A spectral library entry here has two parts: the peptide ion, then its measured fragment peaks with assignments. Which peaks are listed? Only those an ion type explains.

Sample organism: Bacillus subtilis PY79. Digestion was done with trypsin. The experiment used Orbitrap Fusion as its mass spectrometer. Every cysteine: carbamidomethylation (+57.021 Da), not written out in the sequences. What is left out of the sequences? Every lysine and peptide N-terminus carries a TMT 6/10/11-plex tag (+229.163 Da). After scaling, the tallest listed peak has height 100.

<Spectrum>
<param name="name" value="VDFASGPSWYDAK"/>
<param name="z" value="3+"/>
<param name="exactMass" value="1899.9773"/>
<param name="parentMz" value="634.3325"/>
<mz_values>120.081 136.076 157.098 159.092 167.082 185.093 230.171 301.245 329.240 376.277 444.267 447.315 544.331 562.342 591.336 662.374 721.410 725.406 731.395 749.406 778.433 788.417 806.427 903.482 911.485 962.517 972.501 990.511 998.517 1158.581</mz_values>
<intensity_values>17 26 6 76 5 5 63 7 11 59 49 87 5 100 50 48 12 67 25 45 7 28 79 6 9 21 45 36 9 8</intensity_values>
<label>"immonium F" "immonium Y" "internal-PS-CO" "immonium W" "internal-PS-H2O" "internal-PS" "cleaved tag" "a1" "b1" "y1" "b2" "y2" "y3-H2O" "y3" "b3" "b4" "a5" "y4" "b5-H2O" "b5" "a6" "b6-H2O" "b6" "b7" "y5" "a8" "b8-H2O" "b8" "y6" "b9-H2O"</label>
</Spectrum>
Reliability: 0.99

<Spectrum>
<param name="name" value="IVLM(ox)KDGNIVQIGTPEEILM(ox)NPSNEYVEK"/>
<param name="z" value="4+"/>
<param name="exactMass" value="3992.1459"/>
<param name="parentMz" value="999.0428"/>
<mz_values>136.076 199.108 227.103 230.171 315.260 328.151 343.255 356.146 376.277 428.179 442.323 469.230 505.320 555.408 604.388 767.451 878.486 896.492 1010.536 1059.701 1097.568 1110.728 1174.731 1176.600 1194.620 1281.795 1308.662 1345.794 1394.875 1430.883 1458.878 1493.949 1529.952 1557.941 1622.006 1658.013 1686.005 1735.090 1771.093 1792.113 1799.089 1856.110 1893.158 1929.165 1939.141 1957.157 2165.246 2248.304 2294.285 2312.281</mz_values>
<intensity_values>5 8 19 40 8 4 14 33 34 7 10 8 37 6 30 33 8 11 16 8 10 52 44 6 41 20 9 32 19 23 48 34 5 64 62 10 100 22 5 12 34 32 21 9 24 42 4 5 4 8</intensity_values>
<label>"immonium Y" "internal-TP" "internal-PE" "cleaved tag" "a1" "internal-TPE" "b1" "internal-PEE" "y1" "internal-PSNE" "b2" "internal-PEEI" "y2" "b3" "y3" "y4" "y5-H2O" "y5" "y6" "b5" "y7" "b6-CH4SO" "b6" "y8-H2O" "y8" "b8-CH4SO" "y9" "b8" "b9-CH4SO" "a9" "b9" "b10-CH4SO" "a10" "b10" "b11-CH4SO" "a11" "b11" "b12-CH4SO" "a12" "b13-CH4SO" "b12" "b13" "b14-CH4SO" "a14" "b14-H2O" "b14" "b16-H2O" "b17-CH4SO" "b17-H2O" "b17"</label>
</Spectrum>
Reliability: 0.99

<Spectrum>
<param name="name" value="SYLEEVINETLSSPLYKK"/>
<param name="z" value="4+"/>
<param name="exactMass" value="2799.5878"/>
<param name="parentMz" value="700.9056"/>
<mz_values>102.055 136.076 226.083 228.135 230.171 244.093 376.277 480.267 593.352 722.395 803.487 823.441 851.437 896.596 922.513 950.505 1063.590 1106.737 1193.770 1280.797 1393.885 1494.934 1623.975 1720.998 1738.019</mz_values>
<intensity_values>6 5 4 4 32 8 34 14 17 35 4 12 100 13 7 57 14 83 37 79 31 33 6 7 19</intensity_values>
<label>"immonium E" "immonium Y" "internal-NE-H2O" "internal-IN" "cleaved tag" "internal-NE" "y1" "b2" "b3" "b4" "y10-H2O++" "a5" "b5" "y3" "a6" "b6" "b7" "y5" "y6" "y7" "y8" "y9" "y10" "y11-NH3" "y11"</label>
</Spectrum>
Reliability: 0.99

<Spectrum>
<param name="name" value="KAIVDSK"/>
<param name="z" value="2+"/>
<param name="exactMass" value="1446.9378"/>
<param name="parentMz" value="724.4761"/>
<mz_values>230.171 376.277 463.309 493.327 559.435 578.337 587.430 630.472 658.467 677.406 715.473 743.557 771.551 790.489 842.625 861.526 870.620 985.647 1072.677</mz_values>
<intensity_values>100 29 82 7 14 16 45 6 33 15 6 12 33 11 5 25 22 90 6</intensity_values>
<label>"cleaved tag" "y1" "y2" "b5++" "a1" "y3" "b1" "a2" "b2" "y4" "prec-H2O++" "a3" "b3" "y5" "a4" "y6" "b4" "b5" "b6"</label>
</Spectrum>
Reliability: 0.99

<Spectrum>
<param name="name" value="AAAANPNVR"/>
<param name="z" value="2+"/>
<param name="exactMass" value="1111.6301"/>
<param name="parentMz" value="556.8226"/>
<mz_values>158.092 175.119 230.170 257.161 273.213 274.188 301.208 311.171 372.245 443.283 468.257 485.282 514.320 582.300 600.370 628.362 670.360 741.404 812.440 839.461 1112.639</mz_values>
<intensity_values>2 12 17 1 4 2 7 2 5 6 5 5 10 2 3 22 2 7 11 6 100</intensity_values>
<label>"y1-NH3" "y1" "cleaved tag" "y2-NH3" "a1" "y2" "b1" "internal-PNV" "b2" "b3" "y4-NH3" "y4" "b4" "y5-NH3" "a5" "b5" "y6" "y7" "y8" "b7" "prec"</label>
</Spectrum>
Reliability: 0.99

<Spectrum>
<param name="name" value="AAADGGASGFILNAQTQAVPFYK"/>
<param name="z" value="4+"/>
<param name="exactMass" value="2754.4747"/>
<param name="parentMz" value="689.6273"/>
<mz_values>101.071 120.081 136.076 212.104 217.134 228.135 230.114 230.171 245.129 299.172 301.151 301.208 372.246 376.277 443.283 539.341 558.310 615.333 672.354 686.410 715.398 743.392 783.463 812.413 830.424 869.435 882.533 887.445 1006.514 1034.513 1119.601 1147.597 1260.678 1445.754</mz_values>
<intensity_values>3 28 5 3 11 3 4 32 5 4 4 3 3 37 5 32 15 7 25 20 4 15 100 12 7 16 3 42 16 42 5 14 8 12</intensity_values>
<label>"immonium Q" "immonium F" "immonium Y" "internal-QT-H2O" "internal-PF-CO" "internal-LN" "internal-QT" "cleaved tag" "internal-PF" "internal-LNA" "internal-AQT" "b1" "b2" "y1" "b3" "y2" "b4" "b5" "b6" "y3" "a7" "b7" "y4" "b8-H2O" "b8" "b9-H2O" "y5" "b9" "a10" "b10" "a11" "b11" "b12" "b14"</label>
</Spectrum>
Reliability: 0.99